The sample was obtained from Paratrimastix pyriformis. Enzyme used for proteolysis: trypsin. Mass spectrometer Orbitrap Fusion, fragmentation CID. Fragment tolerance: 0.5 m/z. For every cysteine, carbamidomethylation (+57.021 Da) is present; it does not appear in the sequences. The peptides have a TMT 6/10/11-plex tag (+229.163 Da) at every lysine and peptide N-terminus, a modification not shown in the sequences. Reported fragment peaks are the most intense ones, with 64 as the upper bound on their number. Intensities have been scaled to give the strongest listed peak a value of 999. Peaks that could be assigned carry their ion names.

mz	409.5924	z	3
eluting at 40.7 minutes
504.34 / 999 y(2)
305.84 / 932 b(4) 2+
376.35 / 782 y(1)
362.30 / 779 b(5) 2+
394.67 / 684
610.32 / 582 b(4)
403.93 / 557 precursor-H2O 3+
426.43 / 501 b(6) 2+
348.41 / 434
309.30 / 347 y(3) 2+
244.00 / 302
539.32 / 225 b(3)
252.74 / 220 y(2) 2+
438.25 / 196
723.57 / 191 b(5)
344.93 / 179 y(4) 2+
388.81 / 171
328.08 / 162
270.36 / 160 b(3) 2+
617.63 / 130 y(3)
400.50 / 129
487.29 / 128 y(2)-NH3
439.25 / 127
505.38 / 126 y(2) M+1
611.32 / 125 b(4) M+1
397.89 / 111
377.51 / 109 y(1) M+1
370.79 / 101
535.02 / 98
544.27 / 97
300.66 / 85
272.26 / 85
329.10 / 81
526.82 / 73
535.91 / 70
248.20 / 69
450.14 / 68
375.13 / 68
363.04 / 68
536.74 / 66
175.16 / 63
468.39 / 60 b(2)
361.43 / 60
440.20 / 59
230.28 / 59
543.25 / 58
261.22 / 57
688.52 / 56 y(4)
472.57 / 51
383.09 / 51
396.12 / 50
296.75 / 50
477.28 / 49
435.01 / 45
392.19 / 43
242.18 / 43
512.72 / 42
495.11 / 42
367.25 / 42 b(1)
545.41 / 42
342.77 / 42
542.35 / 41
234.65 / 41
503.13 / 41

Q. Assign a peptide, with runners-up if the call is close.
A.
* HTAALQK: 99%

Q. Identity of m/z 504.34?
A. m/z: 504.34 | Ion: y(2) | Description: the last 2 residues (QK), charge 1+

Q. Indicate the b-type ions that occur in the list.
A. b1, b2, b3, b4, b5 and b6.

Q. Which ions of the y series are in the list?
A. y1, y2, y3 and y4.

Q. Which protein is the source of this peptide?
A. B30.2/SPRY domain-containing protein (PAPYR_9781, A0ABQ8UBA0), residues 875 to 881.